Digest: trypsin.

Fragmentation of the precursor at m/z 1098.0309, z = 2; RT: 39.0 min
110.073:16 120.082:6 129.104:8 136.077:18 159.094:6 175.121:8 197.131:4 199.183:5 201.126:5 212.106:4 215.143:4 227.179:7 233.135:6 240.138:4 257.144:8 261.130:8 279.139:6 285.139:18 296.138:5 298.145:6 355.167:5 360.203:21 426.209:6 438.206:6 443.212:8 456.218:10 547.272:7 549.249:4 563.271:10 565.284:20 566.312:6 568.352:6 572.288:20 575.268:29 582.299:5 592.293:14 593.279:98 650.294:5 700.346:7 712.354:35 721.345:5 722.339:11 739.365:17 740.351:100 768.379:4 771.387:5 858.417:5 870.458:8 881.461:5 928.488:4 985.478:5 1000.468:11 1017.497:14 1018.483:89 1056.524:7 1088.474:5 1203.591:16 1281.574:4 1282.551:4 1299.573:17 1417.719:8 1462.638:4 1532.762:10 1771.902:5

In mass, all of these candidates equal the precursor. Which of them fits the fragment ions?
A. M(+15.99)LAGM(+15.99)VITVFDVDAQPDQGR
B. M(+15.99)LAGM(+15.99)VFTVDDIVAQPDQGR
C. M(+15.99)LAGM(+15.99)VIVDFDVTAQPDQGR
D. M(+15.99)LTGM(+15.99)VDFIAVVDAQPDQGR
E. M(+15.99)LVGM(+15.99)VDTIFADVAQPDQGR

(E)
Matched b and y ions per candidate: 7 for A, 7 for B, 6 for C, 7 for D and 12 for E.

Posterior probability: 0.99
Matched peaks: 120.082 = immonium F, 175.121 = y1, 197.131 = b2-CH4SO, 233.135 = a2, 261.130 = b2, 360.203 = y3, 572.288 = y5, 700.346 = y6, 771.387 = y7, 870.458 = y8, 928.488 = b9-CH4SO, 985.478 = y9, 1056.524 = y10, 1203.591 = y11, 1417.719 = y13, 1532.762 = y14